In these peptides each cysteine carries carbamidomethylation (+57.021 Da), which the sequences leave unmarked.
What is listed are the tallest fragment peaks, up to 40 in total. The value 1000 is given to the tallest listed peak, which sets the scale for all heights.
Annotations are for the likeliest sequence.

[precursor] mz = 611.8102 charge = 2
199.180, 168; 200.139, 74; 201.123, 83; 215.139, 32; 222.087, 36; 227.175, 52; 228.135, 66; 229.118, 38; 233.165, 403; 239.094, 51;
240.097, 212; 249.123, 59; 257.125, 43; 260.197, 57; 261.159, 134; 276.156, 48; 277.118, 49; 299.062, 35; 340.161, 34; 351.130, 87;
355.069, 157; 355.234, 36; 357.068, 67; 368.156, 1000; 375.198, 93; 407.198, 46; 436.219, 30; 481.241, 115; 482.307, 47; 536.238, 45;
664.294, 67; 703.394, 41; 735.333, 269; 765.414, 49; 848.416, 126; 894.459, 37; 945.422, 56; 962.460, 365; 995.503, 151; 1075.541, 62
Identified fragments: 276.156 [y2], 407.198 [y3], 536.238 [y4], 664.294 [y5], 735.333 [y6], 848.416 [y7], 962.460 [y8], 1075.541 [y9], 261.159 [b2], 375.198 [b3], 233.165 [a2]
Sequences that fit:
1) FLNLAQEMEK - high
Modified residues: none | Theoretical neutral mass: 1221.6064 Da | Explained intensity: 36% | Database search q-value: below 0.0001 | Species: Aquifex aeolicus | Neutral mass: 1221.606 Da | Order not shown by the fragments: E9-K10

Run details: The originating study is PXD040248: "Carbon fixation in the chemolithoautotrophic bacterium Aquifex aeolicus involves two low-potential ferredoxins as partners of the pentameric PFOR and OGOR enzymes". Taxonomy: Aquifex aeolicus. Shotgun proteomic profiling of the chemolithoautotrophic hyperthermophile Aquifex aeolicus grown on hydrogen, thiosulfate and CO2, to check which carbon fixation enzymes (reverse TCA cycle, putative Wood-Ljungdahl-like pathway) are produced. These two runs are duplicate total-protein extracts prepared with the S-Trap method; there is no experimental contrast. Sample details: strain: VF5; material: cells; medium: SME mineral medium with thiosulfate under H2/CO2; time: late exponential phase; extract: total protein extract (5% SDS), S-Trap digestion. Proteins were proteolysed with trypsin. Instrument and fragmentation method: Q Exactive, HCD.